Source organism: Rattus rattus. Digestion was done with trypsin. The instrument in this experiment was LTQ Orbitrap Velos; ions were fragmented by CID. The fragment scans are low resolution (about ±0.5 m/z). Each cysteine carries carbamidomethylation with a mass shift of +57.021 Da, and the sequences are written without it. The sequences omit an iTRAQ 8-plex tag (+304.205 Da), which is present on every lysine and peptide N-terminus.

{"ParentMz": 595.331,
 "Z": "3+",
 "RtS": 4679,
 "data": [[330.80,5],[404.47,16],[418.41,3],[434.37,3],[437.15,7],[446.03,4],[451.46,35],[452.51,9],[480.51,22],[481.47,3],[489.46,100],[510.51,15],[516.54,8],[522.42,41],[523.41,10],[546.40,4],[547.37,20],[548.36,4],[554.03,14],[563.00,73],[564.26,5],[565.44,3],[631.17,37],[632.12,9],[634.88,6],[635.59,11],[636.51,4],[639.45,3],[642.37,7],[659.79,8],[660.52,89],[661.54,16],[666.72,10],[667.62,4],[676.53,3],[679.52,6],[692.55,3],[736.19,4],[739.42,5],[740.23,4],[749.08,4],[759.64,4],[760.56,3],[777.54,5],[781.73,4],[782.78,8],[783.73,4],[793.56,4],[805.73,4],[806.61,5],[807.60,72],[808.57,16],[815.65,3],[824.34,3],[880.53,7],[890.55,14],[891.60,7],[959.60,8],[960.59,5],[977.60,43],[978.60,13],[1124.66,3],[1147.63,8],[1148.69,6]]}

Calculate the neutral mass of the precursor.
The value is 1782.971 Da, the product of (m/z − 1.00728) and 3.

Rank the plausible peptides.
ELIFPSNYDLLR [99%]

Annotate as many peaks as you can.
| m/z | ion |
|---|---|
| 516.54 | y4+ |
| 679.52 | y5+ |
| 793.56 | y6+ |
| 880.53 | y7+ |
| 977.60 | y8+ |
| 489.46 | y8++ |
| 1124.66 | y9+ |
| 563.00 | y9++ |
| 434.37 | b1+ |
| 547.37 | b2+ |
| 660.52 | b3+ |
| 807.60 | b4+ |
| 404.47 | b4++ |
| 634.88 | b8++ |
| 692.55 | b9++ |
| 749.08 | b10++ |
| 480.51 | y8-H2O++ |
| 548.36 | b2+ iso1 |
| 661.54 | b3+ iso1 |
| 808.57 | b4+ iso1 |
| 978.60 | y8+ iso1 |

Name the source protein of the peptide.
Mediator complex subunit 12L (Med12l, A0ABK0LFY8, Rattus norvegicus), residues 738 to 749 (not unique: other genes encoding it, 1).

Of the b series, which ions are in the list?
b1, b2, b3, b4, b8, b9 and b10.

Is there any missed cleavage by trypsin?
It has none.

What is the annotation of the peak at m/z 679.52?
That peak, m/z 679.52, is y5+: the last 5 residues (YDLLR), charge 1+.